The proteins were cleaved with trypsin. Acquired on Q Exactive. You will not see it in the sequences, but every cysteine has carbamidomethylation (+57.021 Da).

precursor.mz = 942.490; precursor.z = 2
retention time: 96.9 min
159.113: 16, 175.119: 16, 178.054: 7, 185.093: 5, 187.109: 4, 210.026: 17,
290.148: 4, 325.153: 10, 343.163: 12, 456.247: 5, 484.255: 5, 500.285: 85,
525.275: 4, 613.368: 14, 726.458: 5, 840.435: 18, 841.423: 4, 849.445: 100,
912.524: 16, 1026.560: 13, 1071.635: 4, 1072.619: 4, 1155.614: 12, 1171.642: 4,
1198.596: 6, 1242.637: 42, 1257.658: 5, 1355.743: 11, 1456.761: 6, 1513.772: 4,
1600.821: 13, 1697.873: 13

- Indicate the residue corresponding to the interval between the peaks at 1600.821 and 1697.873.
  The step is 97.052; proline (P) has residue mass 97.053 and matches it.

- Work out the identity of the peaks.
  {"175.119": "y1 +R", "290.148": "y2 +D", "500.285": "y4 +PL", "613.368": "y5 +L", "726.458": "y6 +L", "912.524": "y8 +GE", "1026.560": "y9 +N", "1155.614": "y10 +E", "1242.637": "y11 +S", "1355.743": "y12 +L", "1456.761": "y13 +T", "1513.772": "y14 +G", "1600.821": "y15 +S", "1697.873": "y16 +P", "849.445": "y16++", "187.109": "b2 +SV", "840.435": "y16-H2O++", "159.113": "a2", "185.093": "PS internal", "343.163": "PSGT internal", "456.247": "PSGTL internal"}

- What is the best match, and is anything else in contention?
  SVPSGTLSENGELLPLDR (0.99)

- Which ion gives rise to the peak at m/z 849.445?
  Ion y16++ is the peak at m/z 849.445: the last 16 residues (PSGTLSENGELLPLDR), charge 2+.

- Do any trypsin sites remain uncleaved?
  It has none.

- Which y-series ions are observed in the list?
  y1, y2, y4, y5, y6, y8, y9, y10, y11, y12, y13, y14, y15 and y16.